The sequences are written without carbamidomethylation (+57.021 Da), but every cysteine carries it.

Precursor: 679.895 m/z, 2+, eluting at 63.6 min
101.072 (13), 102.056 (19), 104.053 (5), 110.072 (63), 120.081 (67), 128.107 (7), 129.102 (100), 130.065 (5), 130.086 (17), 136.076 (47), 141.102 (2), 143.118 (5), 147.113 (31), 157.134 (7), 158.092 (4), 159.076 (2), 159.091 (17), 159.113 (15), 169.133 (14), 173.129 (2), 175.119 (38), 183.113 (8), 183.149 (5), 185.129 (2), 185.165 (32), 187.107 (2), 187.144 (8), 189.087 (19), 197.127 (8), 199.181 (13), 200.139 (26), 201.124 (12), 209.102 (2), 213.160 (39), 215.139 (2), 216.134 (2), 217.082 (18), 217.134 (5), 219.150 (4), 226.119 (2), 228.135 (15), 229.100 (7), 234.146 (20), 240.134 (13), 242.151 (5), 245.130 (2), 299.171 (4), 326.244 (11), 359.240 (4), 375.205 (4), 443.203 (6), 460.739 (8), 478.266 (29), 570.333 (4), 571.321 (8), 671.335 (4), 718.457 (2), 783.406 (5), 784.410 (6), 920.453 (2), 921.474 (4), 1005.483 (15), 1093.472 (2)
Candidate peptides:
- IVLLHAAYPFSK | near certain
Mods: none
Formula: C67H103N15O15
Theoretical neutral mass: 1357.7758 Da
Intensity explained: 56%
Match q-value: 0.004
Observed mass: 1357.775 Da
What each peak is: 147.113 [y1+], 234.146 [y2+], 478.266 [y4+], 783.406 [y7+], 920.453 [y8+], 460.739 [y8++], 213.160 [b2+], 326.244 [b3+], 718.457 [b7+], 129.102 [y1-H2O+], 130.086 [y1-NH3+], 216.134 [y2-H2O+], 185.165 [a2+], 209.102 [int. HA], 217.134 [int. PF-CO], 245.130 [int. PF], 443.203 [int. HAAY], 110.072 [imm. H], 120.081 [imm. F], 136.076 [imm. Y]

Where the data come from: The sample under study is from Arabidopsis thaliana. Enzymatic digestion was performed using trypsin. The experiment used Q Exactive as its mass spectrometer.